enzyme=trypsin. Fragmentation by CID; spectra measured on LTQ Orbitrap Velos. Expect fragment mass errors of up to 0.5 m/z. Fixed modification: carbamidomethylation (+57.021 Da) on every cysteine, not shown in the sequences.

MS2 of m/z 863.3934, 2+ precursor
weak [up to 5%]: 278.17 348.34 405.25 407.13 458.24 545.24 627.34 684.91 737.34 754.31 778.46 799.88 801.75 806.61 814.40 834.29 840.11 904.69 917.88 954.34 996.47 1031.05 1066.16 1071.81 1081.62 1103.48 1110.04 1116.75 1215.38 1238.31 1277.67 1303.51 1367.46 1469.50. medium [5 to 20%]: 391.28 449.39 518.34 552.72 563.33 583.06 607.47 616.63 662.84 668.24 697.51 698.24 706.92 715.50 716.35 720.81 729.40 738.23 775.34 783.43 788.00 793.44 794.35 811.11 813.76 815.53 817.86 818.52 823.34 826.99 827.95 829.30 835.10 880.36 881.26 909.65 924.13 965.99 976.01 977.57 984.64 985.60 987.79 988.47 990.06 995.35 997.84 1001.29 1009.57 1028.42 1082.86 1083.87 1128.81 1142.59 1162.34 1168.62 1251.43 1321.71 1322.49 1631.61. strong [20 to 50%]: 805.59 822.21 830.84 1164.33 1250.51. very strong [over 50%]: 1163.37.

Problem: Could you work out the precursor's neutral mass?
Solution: With 1.00728 as the proton mass, (m/z − 1.00728) × 2 = 1724.772 Da.

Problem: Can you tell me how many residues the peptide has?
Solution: Residues: 15.

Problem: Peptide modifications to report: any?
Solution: Yes (a heavy SILAC label on R15).

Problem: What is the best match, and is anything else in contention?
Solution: LYQASPADSGEYVCR(+10) - 0.99

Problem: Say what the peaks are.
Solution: b3 405.25, b4-H2O 458.24, b5-H2O 545.24, b5 563.33, y4 607.47, y13-H2O++ 716.35, y6-H2O 775.34, y6 793.44, b8-NH3 829.30, y7 880.36, y7 13C 881.26, y8 995.35, y8 13C 996.47, y10 1163.37, y10 13C 1164.33, y11 1250.51, y11 13C 1251.43, y12-H2O 1303.51

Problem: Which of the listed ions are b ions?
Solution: b3 and b5.